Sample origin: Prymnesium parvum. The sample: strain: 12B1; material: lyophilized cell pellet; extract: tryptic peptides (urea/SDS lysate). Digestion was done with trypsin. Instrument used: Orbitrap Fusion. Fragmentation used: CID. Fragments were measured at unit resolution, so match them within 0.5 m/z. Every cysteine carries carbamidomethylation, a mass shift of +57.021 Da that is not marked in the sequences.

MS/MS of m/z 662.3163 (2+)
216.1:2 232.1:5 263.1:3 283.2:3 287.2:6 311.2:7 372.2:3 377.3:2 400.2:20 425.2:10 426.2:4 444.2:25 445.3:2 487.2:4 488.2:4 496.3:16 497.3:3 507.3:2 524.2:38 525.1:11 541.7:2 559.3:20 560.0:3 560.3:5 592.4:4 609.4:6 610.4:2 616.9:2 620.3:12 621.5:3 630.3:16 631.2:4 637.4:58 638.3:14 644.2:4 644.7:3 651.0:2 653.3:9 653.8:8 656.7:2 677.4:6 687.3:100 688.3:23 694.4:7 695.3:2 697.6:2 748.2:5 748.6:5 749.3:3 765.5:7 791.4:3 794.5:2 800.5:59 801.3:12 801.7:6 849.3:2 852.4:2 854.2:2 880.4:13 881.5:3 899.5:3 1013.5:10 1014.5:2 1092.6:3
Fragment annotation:
y2 +GR: 232.1
y4 +PD: 444.2
y5 +D: 559.3
y6 +A: 630.3
y7 +G: 687.3
y8 +I: 800.5
y9 +V: 899.5
y10 +N: 1013.5
b2 +YF: 311.2
b3 +N: 425.2
b4 +V: 524.2
b5 +I: 637.4
b6 +G: 694.4
b7 +A: 765.5
b8 +D: 880.4
b10 +PD: 1092.6
b4-NH3: 507.3
b5-NH3: 620.3
b6-NH3: 677.4
a2: 283.2
a4: 496.3
a5: 609.4
prec-H2O++: 653.3
y4 isotope: 445.3
b4 isotope: 525.1
b5-NH3 isotope: 621.5
y6 isotope: 631.2
b5 isotope: 638.3
y7 isotope: 688.3
b6 isotope: 695.3
y8 isotope: 801.3
y10 isotope: 1014.5
Sequence: YFNVIGADPDGR - 0.99
Error: -5.6 ppm | Intensity explained: 81% | Source protein: NAD-dependent epimerase/dehydratase domain-containing protein (AB1Y20_001196, A0AB34K807) | Precursor neutral mass: 1322.618 Da | Order taken from the database: Y1-F2, P9-D10, G11-R12